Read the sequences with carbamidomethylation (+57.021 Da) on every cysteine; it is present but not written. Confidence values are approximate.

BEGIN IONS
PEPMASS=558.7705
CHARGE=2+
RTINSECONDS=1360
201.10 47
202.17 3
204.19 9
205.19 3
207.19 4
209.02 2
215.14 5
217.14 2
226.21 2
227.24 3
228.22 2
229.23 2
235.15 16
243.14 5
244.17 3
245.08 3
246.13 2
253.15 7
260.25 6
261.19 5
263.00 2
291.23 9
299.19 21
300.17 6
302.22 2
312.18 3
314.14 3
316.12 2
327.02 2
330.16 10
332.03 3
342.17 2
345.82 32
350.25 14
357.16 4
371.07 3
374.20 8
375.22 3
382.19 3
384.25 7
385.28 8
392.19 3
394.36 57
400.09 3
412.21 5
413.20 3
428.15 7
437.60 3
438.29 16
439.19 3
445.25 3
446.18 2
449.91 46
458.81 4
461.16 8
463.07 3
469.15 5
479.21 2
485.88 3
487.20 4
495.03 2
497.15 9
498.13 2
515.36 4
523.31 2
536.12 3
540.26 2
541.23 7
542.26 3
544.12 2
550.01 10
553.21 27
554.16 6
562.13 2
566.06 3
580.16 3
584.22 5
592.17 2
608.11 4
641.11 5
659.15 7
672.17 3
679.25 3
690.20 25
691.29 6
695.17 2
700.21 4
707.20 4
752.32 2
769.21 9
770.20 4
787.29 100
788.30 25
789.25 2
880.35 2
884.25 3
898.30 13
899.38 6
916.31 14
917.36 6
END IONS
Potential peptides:
1) SLEPHDFSGK [very strong]
Modifications: none
Chemical formula: C49H73N13O17
Theoretical neutral mass: 1115.5247 Da
Precursor mass error: +1.5 ppm
Bonds covered: 7 of 9
Protein match: Uncharacterized protein YjjA (yjjA, O34394)
Protein positions: 129-138
Measured neutral mass: 1115.526 Da
Assignments:
- b2, 201.10
- y2, 204.19
- y3, 291.23
- a3, 302.22
- b3-H2O, 312.18
- b3, 330.16
- y6(2+), 345.82
- y7(2+), 394.36
- y4, 438.29
- y4+i, 439.19
- y8-H2O(2+), 449.91
- precursor-H2O(2+), 550.01
- y5, 553.21
- y5+i, 554.16
- b6, 679.25
- y6, 690.20
- y6+i, 691.29
- y7-H2O, 769.21
- y7-H2O+i, 770.20
- y7, 787.29
- y7+i, 788.30
- y8-H2O, 898.30
- y8, 916.31
- y8+i, 917.36

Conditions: The sample derives from Bacillus subtilis subsp. subtilis NCIB 3610 = ATCC 6051 = DSM 10. Conditions of this sample: strain: NCIB 3610; material: pellicle biofilm cells; time: 28 h. Digest: trypsin. Precursor fragmentation: HCD. The fragment scans are low resolution (about ±0.5 m/z).